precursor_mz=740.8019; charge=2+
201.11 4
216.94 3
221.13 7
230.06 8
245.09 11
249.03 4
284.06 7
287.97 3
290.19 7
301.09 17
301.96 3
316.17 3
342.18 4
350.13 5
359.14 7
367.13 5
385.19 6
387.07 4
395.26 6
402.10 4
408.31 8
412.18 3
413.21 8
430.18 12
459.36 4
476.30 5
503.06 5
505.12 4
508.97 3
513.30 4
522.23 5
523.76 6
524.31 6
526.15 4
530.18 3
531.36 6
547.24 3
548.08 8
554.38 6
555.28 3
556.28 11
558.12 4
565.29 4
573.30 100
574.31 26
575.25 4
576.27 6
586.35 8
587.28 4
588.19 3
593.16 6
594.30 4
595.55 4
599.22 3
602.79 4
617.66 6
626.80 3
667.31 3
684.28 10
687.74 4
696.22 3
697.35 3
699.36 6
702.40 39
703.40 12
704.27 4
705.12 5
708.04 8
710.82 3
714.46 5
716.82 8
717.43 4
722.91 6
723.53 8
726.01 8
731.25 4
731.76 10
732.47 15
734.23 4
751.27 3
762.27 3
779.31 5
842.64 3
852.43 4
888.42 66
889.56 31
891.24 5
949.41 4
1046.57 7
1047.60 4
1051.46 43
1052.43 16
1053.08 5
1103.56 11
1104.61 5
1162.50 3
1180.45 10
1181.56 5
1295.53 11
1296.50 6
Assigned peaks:
290.19  y2
476.30  y4
573.30  y5
702.40  y6
888.42  y7
1051.46  y8
1180.45  y9
1295.53  y10
301.09  b3
430.18  b4
593.16  b5
779.31  b6
556.28  y5-NH3
684.28  y6-H2O
1162.50  y9-H2O
284.06  b3-NH3
412.18  b4-H2O
413.21  b4-NH3
576.27  b5-NH3
762.27  b6-NH3
891.24  b7-NH3
565.29  a5
731.76  precursor-H2O 2+
574.31  y5 M+1
703.40  y6 M+1
889.56  y7 M+1
1052.43  y8 M+1
1181.56  y9 M+1
1296.50  y10 M+1
Interpretation: ANDEYWEPGEDR [0.99]
Modifications: none
Elemental formula: C63H85N17O25
Calculated monoisotopic mass: 1479.5903 Da
Precursor mass error: -0.7 ppm
Share of listed intensity explained: 58%
Neutral mass: 1479.589 Da
Order not shown by the fragments: A1-N2, G9-E10, D11-R12

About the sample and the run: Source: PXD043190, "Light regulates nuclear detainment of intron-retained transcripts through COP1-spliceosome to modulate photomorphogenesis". Sample source (organism): Arabidopsis thaliana. Sample details: genotype: DCS6 overexpression (YFP tag); treatment: immunoprecipitation bait DCS6 (YFP tag). Enzymatic digestion was performed using trypsin. Mass spectrometer: Orbitrap Fusion. Fragmentation method: HCD. The fragment scans are low resolution (about ±0.5 m/z).